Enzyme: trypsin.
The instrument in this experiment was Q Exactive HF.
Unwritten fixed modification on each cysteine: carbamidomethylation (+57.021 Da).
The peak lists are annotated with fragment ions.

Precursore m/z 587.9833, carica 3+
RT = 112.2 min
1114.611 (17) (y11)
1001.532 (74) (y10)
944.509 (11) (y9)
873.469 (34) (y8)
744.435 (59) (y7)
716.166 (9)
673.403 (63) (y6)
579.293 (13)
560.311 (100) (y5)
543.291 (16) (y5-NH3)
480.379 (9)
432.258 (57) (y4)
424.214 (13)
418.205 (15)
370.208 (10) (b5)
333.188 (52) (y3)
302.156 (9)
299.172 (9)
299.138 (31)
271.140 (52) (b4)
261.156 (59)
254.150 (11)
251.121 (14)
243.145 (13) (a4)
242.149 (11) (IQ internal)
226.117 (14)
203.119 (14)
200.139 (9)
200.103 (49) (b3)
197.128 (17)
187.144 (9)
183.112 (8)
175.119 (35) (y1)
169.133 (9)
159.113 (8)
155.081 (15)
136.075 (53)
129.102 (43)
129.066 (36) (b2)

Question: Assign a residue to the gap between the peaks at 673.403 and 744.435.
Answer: Peak-to-peak difference 71.032; matches alanine (A), residue mass 71.037.

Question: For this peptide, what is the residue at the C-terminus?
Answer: The residue is arginine (R).

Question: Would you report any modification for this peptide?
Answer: No reportable modification.

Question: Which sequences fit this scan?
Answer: GAAAVFMLGAEAIQVGTR
P(correct): 99%

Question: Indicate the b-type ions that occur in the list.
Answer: b2, b3, b4 and b5.

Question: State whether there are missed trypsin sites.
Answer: Missed cleavages: none.

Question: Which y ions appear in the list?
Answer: y1, y3, y4, y5, y6, y7, y8, y9, y10 and y11.

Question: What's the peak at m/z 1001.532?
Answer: The annotation at m/z 1001.532 is y10, which stands for the last 10 residues (GAEAIQVGTR), charge 1+.